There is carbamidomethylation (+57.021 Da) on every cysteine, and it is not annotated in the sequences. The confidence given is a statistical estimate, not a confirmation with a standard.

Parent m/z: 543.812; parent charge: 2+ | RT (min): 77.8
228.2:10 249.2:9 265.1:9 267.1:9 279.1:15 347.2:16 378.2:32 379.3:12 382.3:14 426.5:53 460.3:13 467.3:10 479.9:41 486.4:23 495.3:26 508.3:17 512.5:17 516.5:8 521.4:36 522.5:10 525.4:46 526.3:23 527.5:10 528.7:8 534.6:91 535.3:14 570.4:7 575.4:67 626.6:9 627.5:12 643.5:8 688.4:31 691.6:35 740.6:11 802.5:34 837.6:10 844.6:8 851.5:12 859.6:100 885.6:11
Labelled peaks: b3 228.2, b4-18 267.1, y3 347.2, b5-17 382.3, y4 460.3, y9(2+) 479.9, b6-17 495.3, y10(2+) 508.3, b6 512.5, precursor-18(2+) 534.6, y5 575.4, b7 627.5, y6 688.4, b8 740.6, y7 802.5, y8 859.6
Interpretation: AGVGNIDLSIK
Certainty: confident, 99%
Alternative assignments: none close
Modifications: none; Share of listed intensity explained: 55%; Cleavages seen: 8 of 10; Protein match: Carboxy-terminal processing protease CtpA (ctpA, O34666); Precursor neutral mass: 1085.609 Da

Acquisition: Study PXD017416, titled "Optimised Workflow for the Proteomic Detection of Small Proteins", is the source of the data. The sample analysed here came from Bacillus subtilis subsp. subtilis str. 168. Experimental condition: strain: 168 trp+; material: cells; extract: trypsin digest; method: LTQ Orbitrap Elite, CID. The digest was prepared with trypsin. For these spectra the fragmentation method was CID. Fragment m/z values are accurate only to about 0.5.